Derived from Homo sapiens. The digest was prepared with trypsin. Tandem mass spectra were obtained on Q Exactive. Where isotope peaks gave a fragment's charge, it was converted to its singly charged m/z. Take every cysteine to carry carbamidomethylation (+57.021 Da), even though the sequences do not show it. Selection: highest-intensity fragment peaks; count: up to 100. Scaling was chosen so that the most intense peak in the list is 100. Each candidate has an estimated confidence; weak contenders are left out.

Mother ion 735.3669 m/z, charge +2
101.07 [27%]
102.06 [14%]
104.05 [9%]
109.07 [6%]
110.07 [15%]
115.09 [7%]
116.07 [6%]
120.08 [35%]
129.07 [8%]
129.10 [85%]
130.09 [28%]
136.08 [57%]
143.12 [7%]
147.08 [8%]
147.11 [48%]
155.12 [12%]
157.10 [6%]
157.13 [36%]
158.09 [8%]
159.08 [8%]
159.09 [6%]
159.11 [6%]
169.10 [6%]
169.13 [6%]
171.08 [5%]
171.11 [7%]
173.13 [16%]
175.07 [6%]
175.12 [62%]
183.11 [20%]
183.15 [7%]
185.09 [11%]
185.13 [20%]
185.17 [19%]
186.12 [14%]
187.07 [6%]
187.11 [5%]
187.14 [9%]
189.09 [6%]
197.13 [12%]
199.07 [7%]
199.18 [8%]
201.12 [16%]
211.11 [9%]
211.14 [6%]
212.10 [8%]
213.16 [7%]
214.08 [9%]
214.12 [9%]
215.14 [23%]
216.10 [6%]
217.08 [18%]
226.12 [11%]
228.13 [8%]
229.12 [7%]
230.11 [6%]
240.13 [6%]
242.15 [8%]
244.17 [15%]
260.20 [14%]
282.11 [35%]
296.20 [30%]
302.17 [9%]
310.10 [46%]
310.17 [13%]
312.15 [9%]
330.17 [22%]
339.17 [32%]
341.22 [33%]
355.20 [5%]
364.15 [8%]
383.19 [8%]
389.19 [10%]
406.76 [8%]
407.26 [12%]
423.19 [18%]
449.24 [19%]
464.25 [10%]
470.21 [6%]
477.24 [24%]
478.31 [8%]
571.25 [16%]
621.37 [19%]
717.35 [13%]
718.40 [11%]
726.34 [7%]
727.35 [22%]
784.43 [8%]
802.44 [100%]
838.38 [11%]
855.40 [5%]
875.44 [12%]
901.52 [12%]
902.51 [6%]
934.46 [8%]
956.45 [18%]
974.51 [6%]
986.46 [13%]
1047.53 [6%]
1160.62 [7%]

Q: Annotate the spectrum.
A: immonium Q (101.07), immonium E (102.06), y1-H2O (129.10), y1-NH3 (130.09), immonium Y (136.08), y1 (147.11), a2 (157.13), b2 (185.13), a3 (244.17), y2 (310.17), b4-H2O (383.19), y3 (470.21), y4 (571.25), y6 (727.35), y7-NH3 (838.38), y7 (855.40), y8 (956.45)

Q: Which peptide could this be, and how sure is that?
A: ALSELTQGVTCYK (prob. 0.99)

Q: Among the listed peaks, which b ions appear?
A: b2.

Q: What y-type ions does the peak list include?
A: y1, y2, y3, y4, y6, y7 and y8.

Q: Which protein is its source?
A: Kinesin-like protein KIF20B (KIF20B, Q96Q89), residues 1148 to 1160.

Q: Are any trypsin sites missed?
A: None.